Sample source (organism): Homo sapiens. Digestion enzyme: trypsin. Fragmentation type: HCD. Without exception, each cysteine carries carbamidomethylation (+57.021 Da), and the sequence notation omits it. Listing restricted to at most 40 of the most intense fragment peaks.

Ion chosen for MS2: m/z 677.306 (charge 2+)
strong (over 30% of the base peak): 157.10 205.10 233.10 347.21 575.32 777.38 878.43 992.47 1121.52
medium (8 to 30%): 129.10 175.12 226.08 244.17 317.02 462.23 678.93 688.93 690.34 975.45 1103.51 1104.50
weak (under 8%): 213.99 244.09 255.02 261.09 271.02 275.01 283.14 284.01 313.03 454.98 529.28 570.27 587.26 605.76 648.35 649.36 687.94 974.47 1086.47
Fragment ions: 175.12 = y1+ | 347.21 = y3+ | 462.23 = y4+ | 575.32 = y5+ | 690.34 = y6+ | 777.38 = y7+ | 878.43 = y8+ | 992.47 = y9+ | 1121.52 = y10+ | 233.10 = b2+ | 975.45 = y9-NH3+ | 1103.51 = y10-H2O+ | 205.10 = a2+ | 244.09 = internal Q(deam)N | 261.09 = internal MQ(deam)
Best match: TMQ(deam)NTSDLDTAR (99%)
Modifications: deamidation on Q3
Cleavages seen: 9 of 11
Source protein: Junction plakoglobin (JUP, P14923)
Position in protein: 192-203